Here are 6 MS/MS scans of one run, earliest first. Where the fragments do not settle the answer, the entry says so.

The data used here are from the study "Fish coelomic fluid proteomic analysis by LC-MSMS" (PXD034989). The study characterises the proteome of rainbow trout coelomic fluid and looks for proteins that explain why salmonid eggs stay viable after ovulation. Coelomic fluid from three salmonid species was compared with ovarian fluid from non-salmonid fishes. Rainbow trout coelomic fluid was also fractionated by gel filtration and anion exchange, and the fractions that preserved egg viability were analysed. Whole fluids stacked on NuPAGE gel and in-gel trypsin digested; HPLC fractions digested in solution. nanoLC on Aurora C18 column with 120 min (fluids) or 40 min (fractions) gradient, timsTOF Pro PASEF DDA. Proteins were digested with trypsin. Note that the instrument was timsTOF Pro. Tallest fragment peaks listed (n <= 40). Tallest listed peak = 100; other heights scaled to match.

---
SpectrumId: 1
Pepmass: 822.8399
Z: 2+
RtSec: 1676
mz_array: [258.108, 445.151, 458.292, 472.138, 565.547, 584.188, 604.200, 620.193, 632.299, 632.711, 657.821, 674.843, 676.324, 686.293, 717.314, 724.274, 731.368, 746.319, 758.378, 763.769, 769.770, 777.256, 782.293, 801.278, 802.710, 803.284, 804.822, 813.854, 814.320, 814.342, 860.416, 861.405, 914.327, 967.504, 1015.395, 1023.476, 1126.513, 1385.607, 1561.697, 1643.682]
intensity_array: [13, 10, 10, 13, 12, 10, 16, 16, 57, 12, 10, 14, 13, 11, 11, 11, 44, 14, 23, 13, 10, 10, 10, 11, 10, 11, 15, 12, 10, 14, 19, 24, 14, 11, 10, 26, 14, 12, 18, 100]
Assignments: 632.299 y6+; 731.368 y7+ +V; 860.416 y8+ +E; 1023.476 y9+ +Y; 914.327 b8+; 604.200 b6-H2O+; 813.854 p-H2O++; 814.320 p-NH3++
ID: TC[Carbamidomethyl]SGDTYEVDEGGVR (90%)
Chemical formula: C65H101N19O29S; Share of listed intensity explained: 28%; Backbone bonds with an ion: 4 of 14

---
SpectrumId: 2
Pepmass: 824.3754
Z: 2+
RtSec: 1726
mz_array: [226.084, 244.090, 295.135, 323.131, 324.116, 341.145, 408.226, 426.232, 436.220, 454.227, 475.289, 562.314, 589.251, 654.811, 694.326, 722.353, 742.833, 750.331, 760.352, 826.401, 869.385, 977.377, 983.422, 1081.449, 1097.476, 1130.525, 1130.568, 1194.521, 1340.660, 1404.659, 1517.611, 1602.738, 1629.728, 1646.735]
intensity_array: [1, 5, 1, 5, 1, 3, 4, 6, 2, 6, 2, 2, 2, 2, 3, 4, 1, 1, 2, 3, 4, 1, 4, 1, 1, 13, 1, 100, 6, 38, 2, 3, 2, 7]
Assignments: 475.289 y5+; 562.314 y6+ +S; 722.353 y7+ +C[Carbamidomethyl]; 869.385 y8+ +M[Oxidation]; 983.422 y9+ +N; 1097.476 y10+ +N; 1194.521 y11+ +P; 1404.659 y13+ +PL; 244.090 b2+ +EN; 341.145 b3+ +P; 454.227 b4+ +L; 1130.525 y11-CH4SO+; 589.251 y11-NH3++; 1340.660 y13-CH4SO+; 694.326 y13-NH3++; 226.084 b2-H2O+; 323.131 b3-H2O+; 324.116 b3-NH3+; 436.220 b4-H2O+; 426.232 a4+
ID: ENPLPNNM[Oxidation]C[Carbamidomethyl]SSGLAK (99%)
Chemical formula: C66H110N20O25S2; Share of listed intensity explained: 87%; Backbone bonds with an ion: 9 of 14

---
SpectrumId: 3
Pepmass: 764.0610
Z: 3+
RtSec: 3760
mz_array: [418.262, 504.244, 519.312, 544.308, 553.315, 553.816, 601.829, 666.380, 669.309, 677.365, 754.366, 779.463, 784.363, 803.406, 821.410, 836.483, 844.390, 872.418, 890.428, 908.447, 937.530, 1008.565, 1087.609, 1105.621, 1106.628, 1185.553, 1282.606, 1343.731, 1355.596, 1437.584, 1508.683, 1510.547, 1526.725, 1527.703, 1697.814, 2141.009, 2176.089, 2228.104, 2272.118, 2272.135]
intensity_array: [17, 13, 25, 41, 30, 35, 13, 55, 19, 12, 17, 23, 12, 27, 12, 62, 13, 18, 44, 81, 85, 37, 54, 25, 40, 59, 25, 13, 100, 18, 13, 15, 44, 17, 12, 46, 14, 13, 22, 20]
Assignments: 418.262 y4+; 519.312 y5+ +T; 666.380 y6+ +F; 779.463 y7+ +I; 836.483 y8+ +G; 937.530 y9+ +T; 1008.565 y10+ +A; 1105.621 y11+ +P; 553.315 y11++; 677.365 b6+; 821.410 b8+ +GS; 908.447 b9+ +S; 1185.553 b11+ +YN; 1282.606 b12+ +P; 1087.609 y11-H2O+; 544.308 y11-H2O++; 601.829 y12-NH3++; 1697.814 y17-NH3+; 803.406 b8-H2O+; 890.428 b9-H2O+; 553.816 y11++ M+1
ID: KVFSNTGSSYNPATGIFTATVK (99%)
Chemical formula: C103H160N26O33; Share of listed intensity explained: 62%; Backbone bonds with an ion: 11 of 21

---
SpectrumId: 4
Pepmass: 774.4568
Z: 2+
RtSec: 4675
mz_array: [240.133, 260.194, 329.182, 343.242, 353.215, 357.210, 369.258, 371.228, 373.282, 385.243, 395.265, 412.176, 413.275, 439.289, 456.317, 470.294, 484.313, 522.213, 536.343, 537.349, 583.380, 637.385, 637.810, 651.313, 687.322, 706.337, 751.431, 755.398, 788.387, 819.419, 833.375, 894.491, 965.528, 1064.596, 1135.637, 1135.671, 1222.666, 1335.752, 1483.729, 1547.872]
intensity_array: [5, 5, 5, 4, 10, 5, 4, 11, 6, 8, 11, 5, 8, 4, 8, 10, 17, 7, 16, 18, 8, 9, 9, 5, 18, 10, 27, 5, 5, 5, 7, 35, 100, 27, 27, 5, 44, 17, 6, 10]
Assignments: 260.194 y2+ +IK; 373.282 y3+ +L; 965.528 y8+; 1064.596 y9+ +V; 1135.637 y10+ +A; 1222.666 y11+ +S; 1335.752 y12+ +L; 413.275 b4+; 484.313 b5+ +A; 583.380 b6+ +V; 395.265 b4-H2O+; 456.317 a5+; 371.228 LSAV internal; 385.243 LLSA internal
ID: VLLSAVTENTFLIK (99%)
Chemical formula: C72H122N16O21; Share of listed intensity explained: 54%; Backbone bonds with an ion: 7 of 13

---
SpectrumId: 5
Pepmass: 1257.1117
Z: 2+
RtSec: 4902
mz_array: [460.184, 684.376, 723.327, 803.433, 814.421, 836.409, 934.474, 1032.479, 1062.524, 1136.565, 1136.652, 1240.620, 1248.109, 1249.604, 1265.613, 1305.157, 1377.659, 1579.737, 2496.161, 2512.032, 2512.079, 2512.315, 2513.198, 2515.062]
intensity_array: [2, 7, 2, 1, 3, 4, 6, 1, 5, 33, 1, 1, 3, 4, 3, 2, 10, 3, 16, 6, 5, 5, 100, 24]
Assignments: 684.376 y6+; 1136.565 y10+; 1265.613 y11+ +E; 1579.737 y13+ +QW; 934.474 b9+; 1062.524 b10+ +Q; 1377.659 b12+ +WE; 1248.109 p-H2O++; 2513.198 p+
ID: MLSASTMLVQWEPPEEPNGQIR (60%)

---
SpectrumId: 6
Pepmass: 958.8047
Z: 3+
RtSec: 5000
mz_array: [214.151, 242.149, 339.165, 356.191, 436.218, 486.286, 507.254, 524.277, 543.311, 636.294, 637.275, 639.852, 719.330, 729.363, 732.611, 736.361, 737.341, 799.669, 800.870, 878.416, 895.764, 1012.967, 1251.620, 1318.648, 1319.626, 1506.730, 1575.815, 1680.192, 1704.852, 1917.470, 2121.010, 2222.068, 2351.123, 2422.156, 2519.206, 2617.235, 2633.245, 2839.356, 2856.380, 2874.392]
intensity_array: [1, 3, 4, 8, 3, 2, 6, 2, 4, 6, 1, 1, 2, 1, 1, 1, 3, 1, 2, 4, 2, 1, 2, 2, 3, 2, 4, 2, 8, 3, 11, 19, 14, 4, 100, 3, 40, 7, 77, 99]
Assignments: 486.286 y4+; 543.311 y5+ +G; 1575.815 y13+; 1704.852 y14+ +E; 2121.010 y18+; 2222.068 y19+ +T; 2351.123 y20+ +E; 2422.156 y21+ +A; 2519.206 y22+ +P; 2633.245 y23+ +N; 878.416 y23+++; 242.149 b2+ +QL; 356.191 b3+ +N; 524.277 b5+ +PA; 339.165 b3-NH3+; 436.218 b4-NH3+; 507.254 b5-NH3+; 636.294 b6-NH3+; 736.361 b7-H2O+; 737.341 b7-NH3+; 214.151 a2+; 2874.392 p+
ID: QLNPAETGEMVEGDRLEWLYGPLEK (90%)
Chemical formula: C127H196N32O42S; Share of listed intensity explained: 75%; Backbone bonds with an ion: 10 of 24